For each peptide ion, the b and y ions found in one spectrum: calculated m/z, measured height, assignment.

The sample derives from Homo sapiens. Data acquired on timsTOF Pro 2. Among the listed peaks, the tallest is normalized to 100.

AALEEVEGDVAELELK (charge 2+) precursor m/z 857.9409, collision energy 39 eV
[260.197, 36.4] [y2] [385.208, 47.1] [b4] [389.239, 33.9] [y3] [502.324, 42.1] [y4] [514.251, 71.9] [b5] [613.319, 56.2] [b6]
[631.366, 24.0] [y5] [702.403, 32.2] [y6] [742.362, 36.4] [b7] [799.383, 7.4] [b8] [801.472, 100.0] [y7] [914.410, 28.1] [b9]
[916.499, 54.5] [y8] [973.520, 73.5] [y9] [1013.479, 22.3] [b10] [1084.516, 7.4] [b11] [1102.563, 82.7] [y10] [1201.631, 37.2] [y11]
[1213.558, 28.9] [b12] [1326.642, 46.3] [b13] [1330.674, 62.0] [y12] [1459.716, 19.8] [y13]

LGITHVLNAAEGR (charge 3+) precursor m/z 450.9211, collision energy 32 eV
[232.140, 76.3] [y2] [361.183, 50.0] [y3] [432.220, 51.7] [y4] [503.257, 61.9] [y5] [522.303, 22.0] [b5] [617.300, 55.9] [y6]
[621.372, 46.6] [b6] [730.384, 80.5] [y7] [829.453, 100.0] [y8] [966.512, 49.2] [y9] [1067.559, 31.4] [y10]

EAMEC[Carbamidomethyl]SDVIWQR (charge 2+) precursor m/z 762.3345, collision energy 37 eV
[303.178, 76.5] [y2] [332.127, 98.0] [b3] [489.257, 100.0] [y3] [602.341, 71.6] [y4] [621.201, 49.0] [b5] [701.409, 23.5] [y5]
[708.233, 39.2] [b6] [816.436, 32.3] [y6] [903.468, 62.7] [y7] [922.328, 60.8] [b8] [1035.412, 38.2] [b9] [1063.499, 56.9] [y8]
[1192.542, 72.6] [y9] [1323.582, 31.4] [y10]

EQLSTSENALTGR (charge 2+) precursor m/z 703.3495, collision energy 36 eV
[371.193, 100.0] [b3] [458.225, 59.3] [b4] [517.309, 70.3] [y5] [631.352, 48.3] [y6] [760.395, 79.1] [y7] [847.427, 69.2] [y8]
[948.474, 65.9] [y9] [1035.506, 72.5] [y10] [1148.591, 56.1] [y11]

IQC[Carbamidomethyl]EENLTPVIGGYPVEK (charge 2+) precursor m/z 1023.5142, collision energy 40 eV
[242.150, 64.6] [b2] [402.181, 74.4] [b3] [472.277, 95.1] [y4] [531.223, 89.0] [b4] [749.383, 85.4] [y7] [774.309, 28.1] [b6]
[862.467, 47.6] [y8] [887.393, 63.4] [b7] [988.440, 64.6] [b8] [1058.588, 100.0] [y10] [1159.636, 82.9] [y11] [1644.848, 28.1] [y15]

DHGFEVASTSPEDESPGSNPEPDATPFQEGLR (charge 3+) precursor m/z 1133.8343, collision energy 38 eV
[474.251, 66.4] [y8 2+] [474.267, 30.1] [y4] [685.294, 44.2] [b6] [728.857, 66.4] [y13 2+] [846.447, 37.2] [y7] [947.495, 39.8] [y8]
[1014.469, 44.2] [y19 2+] [1018.532, 19.5] [y9] [1031.443, 31.0] [b10] [1085.446, 62.8] [b21 2+] [1228.546, 21.2] [y23 2+] [1230.611, 41.6] [y11]
[1277.528, 59.3] [b25 2+] [1279.070, 35.4] [y24 2+] [1399.589, 100.0] [b27 2+] [1501.608, 31.0] [b14] [1588.640, 72.6] [b15]

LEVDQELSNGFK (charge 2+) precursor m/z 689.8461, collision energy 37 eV
[243.134, 97.3] [b2] [342.202, 100.0] [b3] [351.203, 45.5] [y3] [457.229, 61.6] [b4] [465.246, 53.6] [y4] [552.278, 98.2] [y5]
[585.288, 17.0] [b5] [665.362, 17.9] [y6] [714.330, 34.8] [b6] [794.404, 38.4] [y7] [827.415, 20.5] [b7] [922.463, 78.6] [y8]
[1028.490, 18.8] [b9] [1037.490, 58.9] [y9] [1136.558, 30.3] [y10] [1232.579, 10.7] [b11] [1265.601, 33.9] [y11]

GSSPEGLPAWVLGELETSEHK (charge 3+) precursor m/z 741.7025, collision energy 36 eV
[422.214, 43.8] [y7 2+] [601.294, 53.3] [y5] [798.407, 24.8] [y14 2+] [843.421, 51.4] [y7] [972.463, 100.0] [y8] [996.507, 57.1] [y18 2+]
[1029.485, 36.2] [y9] [1142.569, 25.7] [y10]

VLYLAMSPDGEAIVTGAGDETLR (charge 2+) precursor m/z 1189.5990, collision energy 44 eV
[518.293, 61.1] [y4] [690.342, 55.6] [y6] [691.385, 54.2] [b6] [761.379, 62.5] [y7] [778.417, 63.9] [b7] [990.496, 30.6] [b9]
[1018.516, 100.0] [y10] [1176.561, 12.5] [b11] [1202.638, 30.6] [y12] [1560.798, 33.3] [b15] [1687.813, 47.2] [y17]

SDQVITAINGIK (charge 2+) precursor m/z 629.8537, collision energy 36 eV
[317.218, 8.5] [y3] [331.125, 30.2] [b3] [430.193, 59.9] [b4] [431.261, 35.4] [y4] [543.277, 40.1] [b5] [544.345, 49.5] [y5]
[615.382, 9.9] [y6] [716.430, 100.0] [y7] [829.514, 41.0] [y8] [928.583, 26.9] [y9] [1056.641, 19.8] [y10]

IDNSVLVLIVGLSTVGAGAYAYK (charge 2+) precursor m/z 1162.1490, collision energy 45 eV
[381.213, 68.8] [y3] [544.277, 72.1] [y4] [672.335, 93.5] [y6] [741.414, 98.3] [b7] [854.498, 62.3] [b8] [1000.510, 45.9] [y10]
[1066.651, 83.6] [b10] [1123.672, 77.1] [b11] [1257.647, 100.0] [y13]